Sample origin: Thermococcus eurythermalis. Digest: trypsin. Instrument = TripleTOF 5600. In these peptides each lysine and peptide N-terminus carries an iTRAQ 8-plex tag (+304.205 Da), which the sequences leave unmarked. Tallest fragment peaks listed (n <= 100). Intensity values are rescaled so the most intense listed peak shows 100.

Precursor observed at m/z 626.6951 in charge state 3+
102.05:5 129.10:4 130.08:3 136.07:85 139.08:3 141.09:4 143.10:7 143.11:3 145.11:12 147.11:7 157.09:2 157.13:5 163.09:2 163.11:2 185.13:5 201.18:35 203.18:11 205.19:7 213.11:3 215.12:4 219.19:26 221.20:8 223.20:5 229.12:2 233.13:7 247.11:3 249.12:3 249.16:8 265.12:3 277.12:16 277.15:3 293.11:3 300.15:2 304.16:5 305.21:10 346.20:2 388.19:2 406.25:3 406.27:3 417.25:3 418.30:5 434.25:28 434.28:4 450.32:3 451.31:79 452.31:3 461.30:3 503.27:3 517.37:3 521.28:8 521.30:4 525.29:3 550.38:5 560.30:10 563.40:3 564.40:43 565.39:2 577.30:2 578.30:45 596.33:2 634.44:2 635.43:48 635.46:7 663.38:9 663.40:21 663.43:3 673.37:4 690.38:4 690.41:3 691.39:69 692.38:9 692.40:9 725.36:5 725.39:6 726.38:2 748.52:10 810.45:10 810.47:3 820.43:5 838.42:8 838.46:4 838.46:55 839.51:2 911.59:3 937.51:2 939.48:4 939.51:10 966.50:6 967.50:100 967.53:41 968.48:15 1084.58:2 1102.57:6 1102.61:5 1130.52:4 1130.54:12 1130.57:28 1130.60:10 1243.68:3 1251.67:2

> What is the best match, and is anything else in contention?
#1 ESGLFEYIAIK (confidence 99%)

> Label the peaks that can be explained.
451.31,y1 +K
564.40,y2 +I
635.43,y3 +A
748.52,y4 +I
911.59,y5 +Y
434.25,b1 +E
521.28,b2 +S
578.30,b3 +G
691.39,b4 +L
838.46,b5 +F
967.50,b6 +E
1130.57,b7 +Y
503.27,b2-H2O
560.30,b3-H2O
673.37,b4-H2O
820.43,b5-H2O
406.25,a1
663.40,a4
1102.57,a7
249.12,FE-CO internal
249.16,YI-CO internal
265.12,EY-CO internal
277.12,FE internal
277.15,YI internal
293.11,EY internal
102.05,immonium E
136.07,immonium Y
305.21,tag ion

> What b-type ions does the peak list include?
b1, b2, b3, b4, b5, b6 and b7.

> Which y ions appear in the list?
y1, y2, y3, y4 and y5.

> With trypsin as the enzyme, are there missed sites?
Missed sites: 0.